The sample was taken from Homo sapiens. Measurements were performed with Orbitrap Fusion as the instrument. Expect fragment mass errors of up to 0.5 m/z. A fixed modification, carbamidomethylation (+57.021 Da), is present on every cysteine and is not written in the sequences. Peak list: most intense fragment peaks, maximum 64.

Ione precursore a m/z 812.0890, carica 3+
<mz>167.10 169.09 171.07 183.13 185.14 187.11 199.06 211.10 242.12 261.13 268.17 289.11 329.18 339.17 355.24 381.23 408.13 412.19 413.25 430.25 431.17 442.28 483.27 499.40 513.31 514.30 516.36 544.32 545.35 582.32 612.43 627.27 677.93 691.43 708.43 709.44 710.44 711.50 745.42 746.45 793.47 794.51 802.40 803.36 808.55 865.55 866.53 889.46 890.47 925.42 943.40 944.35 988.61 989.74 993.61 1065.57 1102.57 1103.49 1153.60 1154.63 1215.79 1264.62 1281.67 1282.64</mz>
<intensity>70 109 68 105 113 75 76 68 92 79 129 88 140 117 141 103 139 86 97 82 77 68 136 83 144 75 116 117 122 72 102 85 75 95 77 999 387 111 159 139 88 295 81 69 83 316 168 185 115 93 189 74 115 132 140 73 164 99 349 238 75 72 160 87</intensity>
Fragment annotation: 167.10 (y1-H2O), 185.14 (y1), 242.12 (y2), 329.18 (y3), 355.24 (y7^2+), 442.28 (y4), 513.31 (y5), 516.36 (b4), 612.43 (y6), 691.43 (y7-H2O), 709.44 (y7), 710.44 (y7 13C), 745.42 (b6), 808.55 (y8), 865.55 (y9), 866.53 (y9 13C), 925.42 (b8-H2O), 943.40 (b8), 944.35 (b8 13C), 993.61 (y10), 1153.60 (y11 or b10), 1281.67 (y12 or b11)
Proposed peptides:
1) K(+8)SEYTQPTPIQCQGVPVALSGR(+10): confident
Modifications: a heavy SILAC label on K1 and a heavy SILAC label on R22
Elemental formula: C92[13C]12H170N24[15N]6O34S
Error: +0.4 ppm
Share of listed intensity explained: 48%
Protein match: ATP-dependent RNA helicase DDX42 (DDX42, Q86XP3)
Position in protein: 270-291
Precursor neutral mass: 2433.245 Da
Residues whose order the peaks leave open: K1-Y4, T5-Q6, P7-T8, P9-C12